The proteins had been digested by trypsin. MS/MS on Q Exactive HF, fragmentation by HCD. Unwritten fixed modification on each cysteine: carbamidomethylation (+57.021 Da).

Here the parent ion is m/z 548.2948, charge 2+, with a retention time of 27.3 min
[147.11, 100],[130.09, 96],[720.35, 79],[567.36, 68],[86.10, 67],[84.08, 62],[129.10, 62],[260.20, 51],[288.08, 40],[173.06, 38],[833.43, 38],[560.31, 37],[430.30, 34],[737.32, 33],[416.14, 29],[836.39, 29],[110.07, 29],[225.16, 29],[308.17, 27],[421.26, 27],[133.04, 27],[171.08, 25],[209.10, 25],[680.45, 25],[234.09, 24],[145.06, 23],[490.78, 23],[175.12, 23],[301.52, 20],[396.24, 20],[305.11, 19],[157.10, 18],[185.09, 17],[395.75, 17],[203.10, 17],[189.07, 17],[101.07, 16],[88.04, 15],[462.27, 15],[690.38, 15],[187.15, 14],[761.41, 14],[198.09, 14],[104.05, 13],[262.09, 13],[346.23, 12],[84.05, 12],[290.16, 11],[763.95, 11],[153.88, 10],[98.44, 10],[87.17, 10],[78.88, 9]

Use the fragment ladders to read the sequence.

The precursor has m/z 548.2948 and charge 2+, which gives a neutral mass of 1094.575 Da.

Reading from the C-terminal end, the y series starts at water plus a proton (19.018):
y1 147.11: +128.09 = K
y2 260.20: +113.09 = L/I
y4 430.30: +170.10 = possibly A + V, or G + L/I
y5 567.36: +137.06 = H
y6 680.45: +113.09 = L/I
The gap from the last y ion to the whole peptide (MH+) is 415.13, which corresponds to an unresolved gap

b series | from N-terminus | start H+ (1.007):
b2 173.06: +172.05 = possibly D + G
b3 288.08: +115.02 = D
b4 416.14: +128.06 = Q
b(n) 737.32: +321.18 = an unresolved gap
b(n) 836.39: +99.07 = V
Spacing between the final b ion and MH+ minus water: 241.18 = possibly K + L/I

From b 737.32, y 430.30 and the neutral mass: 71.03 = A

Reading, N- to C-terminus: [172.05]DQLHAVLK (unresolved stretches are given as masses). I and L are not distinguished.

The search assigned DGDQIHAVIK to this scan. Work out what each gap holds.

The gap of 172.05 is DG, calculated 172.048.
Peptide mass: 1094.572 Da (calculated).

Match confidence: near certain, 99%
Labelled peaks: immonium Q-NH3 84.05; immonium K-NH3 84.08; immonium L/I 86.10; a1 88.04; immonium Q 101.07; immonium H 110.07; y1-H2O 129.10; y1-NH3 130.09; a2 145.06; y1 147.11; b2 173.06; internal HA 209.10; y2 260.20; b3 288.08; internal HAV 308.17; y7-NH3++ 396.24; b4 416.14; internal IHAV 421.26; y4 430.30; y8++ 462.27; y9++ 490.78; y5 567.36; y6 680.45; b7 737.32; b8 836.39